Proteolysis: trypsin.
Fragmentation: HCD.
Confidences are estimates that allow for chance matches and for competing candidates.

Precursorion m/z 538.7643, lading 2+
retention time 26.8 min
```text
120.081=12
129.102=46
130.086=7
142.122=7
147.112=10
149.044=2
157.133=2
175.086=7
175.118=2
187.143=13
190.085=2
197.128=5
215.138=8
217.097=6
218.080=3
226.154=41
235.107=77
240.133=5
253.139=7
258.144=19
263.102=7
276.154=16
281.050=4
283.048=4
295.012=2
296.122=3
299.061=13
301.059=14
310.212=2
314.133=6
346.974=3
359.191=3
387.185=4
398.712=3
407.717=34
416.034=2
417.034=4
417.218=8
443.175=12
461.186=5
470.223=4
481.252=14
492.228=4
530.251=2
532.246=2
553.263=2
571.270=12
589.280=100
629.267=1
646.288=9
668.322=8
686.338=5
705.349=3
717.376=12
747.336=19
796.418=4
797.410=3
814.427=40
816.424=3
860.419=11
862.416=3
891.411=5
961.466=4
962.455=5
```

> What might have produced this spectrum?
DFPKPSEEK (very high)

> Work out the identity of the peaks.
120.081 -> imm F, 129.102 -> y1-H2O+, 130.086 -> y1-NH3+, 147.112 -> y1+, 226.154 -> internal PK, 235.107 -> a2+, 258.144 -> y2-H2O+, 263.102 -> b2+, 276.154 -> y2+, 296.122 -> internal PSE-H2O, 314.133 -> internal PSE, 359.191 -> y6++, 387.185 -> y3-H2O+, 398.712 -> y7-H2O++, 407.717 -> y7++, 443.175 -> internal PSEE, 481.252 -> y8++, 492.228 -> y4+, 530.251 -> precursor-NH3++, 571.270 -> y5-H2O+, 589.280 -> y5+, 668.322 -> internal PKPSEE, 717.376 -> y6+, 796.418 -> y7-H2O+, 814.427 -> y7+